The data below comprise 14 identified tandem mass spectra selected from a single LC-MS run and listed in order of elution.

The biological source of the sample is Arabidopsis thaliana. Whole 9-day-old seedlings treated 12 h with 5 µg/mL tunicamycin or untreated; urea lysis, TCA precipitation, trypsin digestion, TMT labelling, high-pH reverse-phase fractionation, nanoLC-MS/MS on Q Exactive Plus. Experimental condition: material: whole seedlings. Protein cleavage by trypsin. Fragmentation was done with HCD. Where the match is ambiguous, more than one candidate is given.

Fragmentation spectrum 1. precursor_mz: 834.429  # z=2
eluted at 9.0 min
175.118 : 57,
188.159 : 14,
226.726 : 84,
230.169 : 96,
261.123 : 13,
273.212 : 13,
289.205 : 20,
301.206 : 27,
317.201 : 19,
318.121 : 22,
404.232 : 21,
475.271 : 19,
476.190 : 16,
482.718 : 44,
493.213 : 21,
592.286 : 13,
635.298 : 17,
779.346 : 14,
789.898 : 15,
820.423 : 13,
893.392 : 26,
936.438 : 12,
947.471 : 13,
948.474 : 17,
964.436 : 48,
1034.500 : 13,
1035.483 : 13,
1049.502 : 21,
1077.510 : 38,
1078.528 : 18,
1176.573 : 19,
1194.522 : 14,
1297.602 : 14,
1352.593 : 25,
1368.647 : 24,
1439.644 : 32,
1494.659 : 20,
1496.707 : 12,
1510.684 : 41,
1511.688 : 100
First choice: (+229.16)-AASSSSAGSNPYIAR
How sure: strong
Cleavages seen: 5 of 14
Measured neutral mass: 1666.843 Da
Fragment matches: 175.12 = y1; 820.42 = y7; 948.47 = y9; 301.21 = b1; 1049.50 = b10; 273.21 = a1; 230.17 = intact tag

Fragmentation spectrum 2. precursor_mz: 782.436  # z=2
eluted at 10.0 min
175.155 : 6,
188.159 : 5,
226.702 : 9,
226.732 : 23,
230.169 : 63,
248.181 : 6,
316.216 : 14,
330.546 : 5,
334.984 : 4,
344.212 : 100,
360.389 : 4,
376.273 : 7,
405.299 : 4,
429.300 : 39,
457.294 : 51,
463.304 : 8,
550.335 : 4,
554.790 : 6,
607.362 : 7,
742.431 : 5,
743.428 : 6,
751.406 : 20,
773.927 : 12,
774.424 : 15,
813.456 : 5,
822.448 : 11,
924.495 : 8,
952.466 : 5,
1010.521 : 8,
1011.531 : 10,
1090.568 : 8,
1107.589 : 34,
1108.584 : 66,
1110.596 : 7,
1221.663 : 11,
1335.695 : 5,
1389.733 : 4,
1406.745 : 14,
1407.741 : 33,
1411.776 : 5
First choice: (+229.16)-NLPSTAGSGSSK(+229.16)
How sure: very strong
Cleavages seen: 9 of 11
Measured neutral mass: 1562.857 Da
Fragment matches: 376.27 = y1; 463.30 = y2; 550.34 = y3; 607.36 = y4; 751.41 = y6; 822.45 = y7; 1010.52 = y9; 1107.59 = y10; 344.21 = b1; 457.29 = b2; 742.43 = b5; 813.46 = b6; 1090.57 = y10-NH3; 316.22 = a1; 429.30 = a2; 773.93 = prec-NH3²⁺; 230.17 = intact tag; 774.42 = prec-NH3²⁺ 13C

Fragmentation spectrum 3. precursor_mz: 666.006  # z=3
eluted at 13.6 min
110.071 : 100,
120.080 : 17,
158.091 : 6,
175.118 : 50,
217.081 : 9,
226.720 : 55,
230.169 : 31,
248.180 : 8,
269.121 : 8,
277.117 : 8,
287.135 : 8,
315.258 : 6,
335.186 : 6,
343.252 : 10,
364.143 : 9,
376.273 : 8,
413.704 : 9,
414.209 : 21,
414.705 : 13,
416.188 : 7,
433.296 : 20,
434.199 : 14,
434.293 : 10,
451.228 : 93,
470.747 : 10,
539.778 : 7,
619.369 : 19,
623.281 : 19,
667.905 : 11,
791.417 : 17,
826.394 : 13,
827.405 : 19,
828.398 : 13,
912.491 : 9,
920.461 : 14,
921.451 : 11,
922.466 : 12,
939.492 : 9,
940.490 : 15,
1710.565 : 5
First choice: (+229.16)-IHGC(+57.02)ELHEGDWGK(+229.16)
How sure: very strong
Cleavages seen: 8 of 12
Measured neutral mass: 1994.996 Da
Fragment matches: 376.27 = y1; 433.30 = y2; 619.37 = y3; 791.42 = y5; 920.46 = y6; 343.25 = b1; 826.39 = b5; 413.70 = b5²⁺; 939.49 = b6; 315.26 = a1; 110.07 = imm(H); 230.17 = intact tag; 434.29 = y2 13C; 921.45 = y6 13C; 922.47 = y6 13C2

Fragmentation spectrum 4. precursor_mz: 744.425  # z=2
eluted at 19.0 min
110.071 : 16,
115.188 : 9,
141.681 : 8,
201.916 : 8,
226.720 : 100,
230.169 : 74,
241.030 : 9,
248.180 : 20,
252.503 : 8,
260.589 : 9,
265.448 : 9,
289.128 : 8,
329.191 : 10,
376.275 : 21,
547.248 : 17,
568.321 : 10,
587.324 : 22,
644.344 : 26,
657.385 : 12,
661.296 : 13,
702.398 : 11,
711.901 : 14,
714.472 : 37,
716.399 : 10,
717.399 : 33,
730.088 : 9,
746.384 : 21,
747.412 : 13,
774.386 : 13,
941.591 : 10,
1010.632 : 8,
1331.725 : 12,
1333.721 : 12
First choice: (+229.16)-DSDNLPLQK(+229.16)
How sure: very strong
Cleavages seen: 4 of 8
Measured neutral mass: 1486.835 Da
Fragment matches: 376.28 = y1; 714.47 = y4; 941.59 = y6; 547.25 = b3; 661.30 = b4; 774.39 = b5; 746.38 = a5; 230.17 = intact tag

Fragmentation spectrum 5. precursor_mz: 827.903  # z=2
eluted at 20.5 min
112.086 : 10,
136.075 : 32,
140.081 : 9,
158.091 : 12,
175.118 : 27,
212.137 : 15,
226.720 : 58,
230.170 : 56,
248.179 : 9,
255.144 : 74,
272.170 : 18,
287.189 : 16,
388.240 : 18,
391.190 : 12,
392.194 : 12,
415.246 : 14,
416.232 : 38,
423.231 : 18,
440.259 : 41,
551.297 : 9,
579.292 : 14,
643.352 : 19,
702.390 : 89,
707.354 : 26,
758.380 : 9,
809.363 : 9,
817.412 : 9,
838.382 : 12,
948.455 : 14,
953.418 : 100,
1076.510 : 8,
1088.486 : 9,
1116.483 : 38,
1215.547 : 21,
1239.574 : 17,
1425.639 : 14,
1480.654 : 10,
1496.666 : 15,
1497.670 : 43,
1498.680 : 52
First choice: (+229.16)-GEYQMDYVPAPR
How sure: very strong
Cleavages seen: 10 of 11
Measured neutral mass: 1653.791 Da
Fragment matches: 175.12 = y1; 272.17 = y2; 440.26 = y4; 702.39 = y6; 817.41 = y7; 948.46 = y8; 1076.51 = y9; 1239.57 = y10; 287.19 = b1; 416.23 = b2; 579.29 = b3; 707.35 = b4; 838.38 = b5; 953.42 = b6; 1116.48 = b7; 1215.55 = b8; 158.09 = y1-NH3; 255.14 = y2-NH3; 423.23 = y4-NH3; 388.24 = a2; 551.30 = a3; 1088.49 = a7; 112.09 = imm(R-NH3); 136.08 = imm(Y); 230.17 = intact tag

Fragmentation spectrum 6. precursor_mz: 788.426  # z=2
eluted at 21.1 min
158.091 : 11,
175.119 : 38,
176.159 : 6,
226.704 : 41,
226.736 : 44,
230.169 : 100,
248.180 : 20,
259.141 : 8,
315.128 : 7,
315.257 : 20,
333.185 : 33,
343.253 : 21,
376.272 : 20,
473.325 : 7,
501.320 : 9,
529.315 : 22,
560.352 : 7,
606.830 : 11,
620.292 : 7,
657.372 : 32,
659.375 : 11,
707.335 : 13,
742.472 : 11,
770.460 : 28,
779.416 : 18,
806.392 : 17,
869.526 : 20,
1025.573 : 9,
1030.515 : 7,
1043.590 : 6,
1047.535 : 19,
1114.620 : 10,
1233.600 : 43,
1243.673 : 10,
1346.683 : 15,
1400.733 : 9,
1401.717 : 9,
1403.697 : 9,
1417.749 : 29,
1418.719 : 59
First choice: (+229.16)-LGEQLVSSAEGTR
How sure: very strong
Cleavages seen: 10 of 12
Measured neutral mass: 1574.837 Da
Fragment matches: 175.12 = y1; 333.19 = y3; 620.29 = y6; 707.34 = y7; 806.39 = y8; 1047.54 = y10; 1233.60 = y12; 343.25 = b1; 529.32 = b3; 657.37 = b4; 770.46 = b5; 869.53 = b6; 1043.59 = b8; 1114.62 = b9; 1243.67 = b10; 1401.72 = b12; 158.09 = y1-NH3; 259.14 = y2-NH3; 1030.52 = y10-NH3; 1025.57 = b8-H2O; 315.26 = a1; 501.32 = a3; 742.47 = a5; 779.42 = prec-H2O²⁺; 315.13 = internal GEQ; 230.17 = intact tag

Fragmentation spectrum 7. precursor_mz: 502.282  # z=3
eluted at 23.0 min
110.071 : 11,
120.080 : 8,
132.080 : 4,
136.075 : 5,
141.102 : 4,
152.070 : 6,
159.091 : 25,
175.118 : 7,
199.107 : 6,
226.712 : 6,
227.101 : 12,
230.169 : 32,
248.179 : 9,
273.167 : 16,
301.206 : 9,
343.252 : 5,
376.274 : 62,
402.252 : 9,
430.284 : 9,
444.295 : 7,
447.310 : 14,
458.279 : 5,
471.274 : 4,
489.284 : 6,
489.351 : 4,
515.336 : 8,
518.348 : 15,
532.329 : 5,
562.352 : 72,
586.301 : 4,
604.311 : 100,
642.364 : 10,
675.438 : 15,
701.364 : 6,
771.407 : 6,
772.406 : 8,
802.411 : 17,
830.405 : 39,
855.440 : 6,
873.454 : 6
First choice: (+229.16)-ATSDPEIWK(+229.16)
How sure: very strong
Cleavages seen: 8 of 8
Measured neutral mass: 1503.824 Da
Fragment matches: 376.27 = y1; 562.35 = y2; 675.44 = y3; 301.21 = b1; 402.25 = b2; 489.28 = b3; 604.31 = b4; 701.36 = b5; 830.41 = b6; 273.17 = y2-NH3²⁺; 471.27 = b3-H2O; 586.30 = b4-H2O; 802.41 = a6; 199.11 = internal PE-CO; 227.10 = internal PE; 159.09 = imm(W); 230.17 = intact tag

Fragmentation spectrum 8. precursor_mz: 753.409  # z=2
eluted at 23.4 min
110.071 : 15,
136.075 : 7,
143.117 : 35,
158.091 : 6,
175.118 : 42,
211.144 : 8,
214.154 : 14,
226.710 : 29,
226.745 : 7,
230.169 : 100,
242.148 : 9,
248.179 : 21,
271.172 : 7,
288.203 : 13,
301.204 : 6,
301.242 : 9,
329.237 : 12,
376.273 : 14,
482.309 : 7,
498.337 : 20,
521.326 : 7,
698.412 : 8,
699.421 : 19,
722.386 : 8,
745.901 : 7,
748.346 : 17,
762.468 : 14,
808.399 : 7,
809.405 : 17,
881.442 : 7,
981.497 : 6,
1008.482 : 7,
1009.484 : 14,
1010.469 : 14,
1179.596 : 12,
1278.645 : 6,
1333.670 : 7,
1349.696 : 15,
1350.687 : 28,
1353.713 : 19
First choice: (+229.16)-VSNYDAEPLLR
How sure: very strong
Cleavages seen: 5 of 10
Measured neutral mass: 1504.803 Da
Fragment matches: 175.12 = y1; 288.20 = y2; 498.34 = y4; 698.41 = y6; 329.24 = b1; 808.40 = b5; 1008.48 = b7; 158.09 = y1-NH3; 271.17 = y2-NH3; 301.24 = a1; 136.08 = imm(Y); 230.17 = intact tag

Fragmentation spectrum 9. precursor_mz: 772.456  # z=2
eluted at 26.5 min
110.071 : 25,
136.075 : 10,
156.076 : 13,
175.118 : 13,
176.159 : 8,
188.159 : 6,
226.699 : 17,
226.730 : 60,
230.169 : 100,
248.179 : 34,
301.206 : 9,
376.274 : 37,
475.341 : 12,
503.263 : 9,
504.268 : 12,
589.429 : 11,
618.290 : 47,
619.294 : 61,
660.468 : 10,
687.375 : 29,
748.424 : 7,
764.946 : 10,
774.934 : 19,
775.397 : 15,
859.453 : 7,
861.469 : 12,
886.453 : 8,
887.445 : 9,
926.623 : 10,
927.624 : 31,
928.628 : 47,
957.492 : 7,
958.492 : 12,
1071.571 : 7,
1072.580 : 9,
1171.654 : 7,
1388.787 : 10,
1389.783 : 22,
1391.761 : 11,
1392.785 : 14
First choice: (+229.16)-SGEDPGLALVK(+229.16)
How sure: strong
Cleavages seen: 4 of 10
Measured neutral mass: 1542.897 Da
Fragment matches: 376.27 = y1; 475.34 = y2; 926.62 = y7; 503.26 = b3; 618.29 = b4; 230.17 = intact tag

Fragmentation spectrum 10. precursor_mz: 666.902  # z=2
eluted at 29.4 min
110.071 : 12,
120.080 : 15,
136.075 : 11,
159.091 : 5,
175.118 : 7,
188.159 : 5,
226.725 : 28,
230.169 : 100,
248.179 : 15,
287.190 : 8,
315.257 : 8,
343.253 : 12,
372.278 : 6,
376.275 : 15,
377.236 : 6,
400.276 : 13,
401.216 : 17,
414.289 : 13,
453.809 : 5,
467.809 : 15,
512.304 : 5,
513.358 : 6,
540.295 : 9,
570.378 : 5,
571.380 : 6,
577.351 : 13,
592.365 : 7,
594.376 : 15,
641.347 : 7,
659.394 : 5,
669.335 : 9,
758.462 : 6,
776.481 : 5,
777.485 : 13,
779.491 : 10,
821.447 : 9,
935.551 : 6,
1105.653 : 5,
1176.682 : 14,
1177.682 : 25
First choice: (+229.16)-GLLGWSNK(+229.16)
How sure: strong
Cleavages seen: 6 of 7
Measured neutral mass: 1331.789 Da
Fragment matches: 376.28 = y1; 577.35 = y3; 287.19 = b1; 400.28 = b2; 513.36 = b3; 570.38 = b4; 372.28 = a2; 159.09 = imm(W); 230.17 = intact tag

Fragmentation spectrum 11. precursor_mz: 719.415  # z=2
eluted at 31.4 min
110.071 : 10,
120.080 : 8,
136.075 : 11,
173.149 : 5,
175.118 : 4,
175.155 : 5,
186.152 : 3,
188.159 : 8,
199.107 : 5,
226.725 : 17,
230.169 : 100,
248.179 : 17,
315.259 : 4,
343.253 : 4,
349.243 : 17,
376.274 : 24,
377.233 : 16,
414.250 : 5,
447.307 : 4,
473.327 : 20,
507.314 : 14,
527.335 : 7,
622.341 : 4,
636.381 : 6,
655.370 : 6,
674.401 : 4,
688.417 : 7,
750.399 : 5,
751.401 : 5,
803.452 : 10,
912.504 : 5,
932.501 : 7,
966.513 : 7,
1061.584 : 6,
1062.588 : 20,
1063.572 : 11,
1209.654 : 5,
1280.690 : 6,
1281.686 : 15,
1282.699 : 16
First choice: (+229.16)-FPTIQDMK(+229.16)
How sure: strong
Cleavages seen: 5 of 7
Measured neutral mass: 1436.815 Da
Fragment matches: 376.27 = y1; 507.31 = y2; 622.34 = y3; 750.40 = y4; 1061.58 = y7; 377.23 = b1; 688.42 = b4; 349.24 = a1; 120.08 = imm(F); 230.17 = intact tag

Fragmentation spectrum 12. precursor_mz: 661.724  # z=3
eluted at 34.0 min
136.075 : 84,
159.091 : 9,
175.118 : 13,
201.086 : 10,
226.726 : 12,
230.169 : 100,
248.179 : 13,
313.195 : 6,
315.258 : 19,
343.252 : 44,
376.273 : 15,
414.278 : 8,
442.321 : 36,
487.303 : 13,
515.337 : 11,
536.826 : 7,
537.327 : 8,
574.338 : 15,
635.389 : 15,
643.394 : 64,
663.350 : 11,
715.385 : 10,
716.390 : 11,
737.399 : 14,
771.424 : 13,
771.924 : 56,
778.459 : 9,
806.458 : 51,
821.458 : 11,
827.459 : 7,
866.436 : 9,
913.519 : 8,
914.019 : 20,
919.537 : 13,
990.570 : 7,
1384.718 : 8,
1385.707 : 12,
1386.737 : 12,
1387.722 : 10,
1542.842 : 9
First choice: (+229.16)-LVPGWEK(+229.16)PIC(+57.02)IGR
How sure: very strong
Cleavages seen: 5 of 12
Measured neutral mass: 1982.150 Da
Fragment matches: 175.12 = y1; 715.39 = y6; 536.83 = y7²⁺; 771.42 = y11²⁺; 343.25 = b1; 442.32 = b2; 315.26 = a1; 827.46 = internal PGWEK(+229.16); 159.09 = imm(W); 230.17 = intact tag; 537.33 = y7²⁺ 13C

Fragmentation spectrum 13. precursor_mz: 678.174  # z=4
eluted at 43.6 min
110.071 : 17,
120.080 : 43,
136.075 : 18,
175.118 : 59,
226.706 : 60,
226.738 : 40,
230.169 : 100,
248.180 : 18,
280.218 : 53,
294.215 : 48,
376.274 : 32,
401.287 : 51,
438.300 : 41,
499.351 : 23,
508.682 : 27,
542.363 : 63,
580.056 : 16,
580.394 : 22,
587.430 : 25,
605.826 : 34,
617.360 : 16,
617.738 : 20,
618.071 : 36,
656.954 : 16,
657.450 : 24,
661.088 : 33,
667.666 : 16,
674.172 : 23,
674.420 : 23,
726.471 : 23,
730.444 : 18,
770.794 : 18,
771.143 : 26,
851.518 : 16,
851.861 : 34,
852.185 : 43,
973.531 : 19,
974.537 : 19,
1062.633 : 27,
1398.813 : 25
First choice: (+229.16)-K(+229.16)PASIK(+229.16)PLTLNELTDLLR
How sure: strong
Cleavages seen: 8 of 17
Measured neutral mass: 2708.667 Da
Fragment matches: 175.12 = y1; 401.29 = y3; 617.36 = y5; 730.44 = y6; 973.53 = y8; 587.43 = b1; 294.22 = b1²⁺; 656.95 = b6²⁺; 438.30 = b6³⁺; 617.74 = b11³⁺; 726.47 = internal PASIK(+229.16); 230.17 = intact tag; 618.07 = b11³⁺ 13C; 657.45 = b6²⁺ 13C; 974.54 = y8 13C

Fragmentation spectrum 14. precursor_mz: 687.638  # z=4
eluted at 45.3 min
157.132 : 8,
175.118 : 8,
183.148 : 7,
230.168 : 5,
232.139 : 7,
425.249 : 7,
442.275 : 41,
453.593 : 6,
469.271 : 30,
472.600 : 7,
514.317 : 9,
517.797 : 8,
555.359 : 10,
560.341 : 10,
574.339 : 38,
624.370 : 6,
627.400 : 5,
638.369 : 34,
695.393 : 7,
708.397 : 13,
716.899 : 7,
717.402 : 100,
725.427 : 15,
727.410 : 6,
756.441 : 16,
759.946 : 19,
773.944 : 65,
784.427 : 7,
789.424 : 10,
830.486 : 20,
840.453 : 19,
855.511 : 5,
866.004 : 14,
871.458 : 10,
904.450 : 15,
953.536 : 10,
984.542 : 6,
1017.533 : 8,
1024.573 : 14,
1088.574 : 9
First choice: (+229.16)-GNILEVGPQNVSQVVLSGPVLNER
How sure: strong
Cleavages seen: 9 of 23
Measured neutral mass: 2746.523 Da
Fragment matches: 175.12 = y1; 727.41 = y6; 784.43 = y7; 871.46 = y8; 984.54 = y9; 514.32 = b3; 627.40 = b4; 756.44 = b5; 855.51 = b6; 230.17 = intact tag